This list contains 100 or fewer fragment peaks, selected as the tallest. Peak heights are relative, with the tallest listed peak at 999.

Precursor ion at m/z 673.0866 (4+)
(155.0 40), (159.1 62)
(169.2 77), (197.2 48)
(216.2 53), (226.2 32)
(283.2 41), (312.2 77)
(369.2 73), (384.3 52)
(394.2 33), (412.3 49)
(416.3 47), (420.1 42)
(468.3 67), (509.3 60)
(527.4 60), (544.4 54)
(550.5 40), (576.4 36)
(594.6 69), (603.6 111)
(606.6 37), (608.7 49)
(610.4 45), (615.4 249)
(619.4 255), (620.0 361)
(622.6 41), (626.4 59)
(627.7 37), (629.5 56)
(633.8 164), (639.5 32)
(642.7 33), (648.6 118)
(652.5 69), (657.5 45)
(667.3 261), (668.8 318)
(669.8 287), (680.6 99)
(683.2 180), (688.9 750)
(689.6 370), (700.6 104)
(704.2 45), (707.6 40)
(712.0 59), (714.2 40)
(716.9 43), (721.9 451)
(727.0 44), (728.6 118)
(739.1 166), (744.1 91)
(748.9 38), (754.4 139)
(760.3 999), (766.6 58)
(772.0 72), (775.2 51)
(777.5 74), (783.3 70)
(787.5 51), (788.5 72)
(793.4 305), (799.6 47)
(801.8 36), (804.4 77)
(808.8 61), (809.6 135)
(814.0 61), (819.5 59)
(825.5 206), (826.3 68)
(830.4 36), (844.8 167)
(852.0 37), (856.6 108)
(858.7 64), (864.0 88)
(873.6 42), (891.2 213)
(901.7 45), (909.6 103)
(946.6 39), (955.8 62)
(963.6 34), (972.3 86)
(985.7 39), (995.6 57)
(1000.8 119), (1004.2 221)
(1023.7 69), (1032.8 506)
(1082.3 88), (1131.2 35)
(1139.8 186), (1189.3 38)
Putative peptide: TGGPVDVGPEYEKNM(+15.99)NEQIAKLQR 0.99
Precursor mass error: -0.2 ppm; Matched intensity: 49%; Backbone bonds with an ion: 15 of 23; Protein: ATP synthase-coupling factor 6, mitochondrial (ATP5PF, A0A6J0T9P9); Order not fixed by the main ion series: T1-G2, P9-E10, E12-N16, L22-R24
Labelled peaks:
760.3	y19+++
688.9	y17+++
1032.8	y17++
721.9	y18+++
668.8	p-H2O++++
793.4	y20+++
615.4	y5
1004.2	y16++
891.2	y14++
825.5	y21+++
1139.8	y19++
844.8	y22+++ or b16-NH3++
809.6	y13++
728.6	y6
856.6	y7
909.6	b10
1082.3	y18++
159.1	b2
509.3	b6-H2O
626.4	b7
544.4	y4
216.2	b3
412.3	b5
416.3	y3
985.7	y8
394.2	b5-H2O

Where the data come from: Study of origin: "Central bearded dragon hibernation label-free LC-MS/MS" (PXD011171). The sample originates from Pogona vitticeps. Protease: trypsin. MS/MS acquired on Orbitrap Fusion Lumos. Low-resolution MS/MS; allow 0.5 m/z on fragment masses.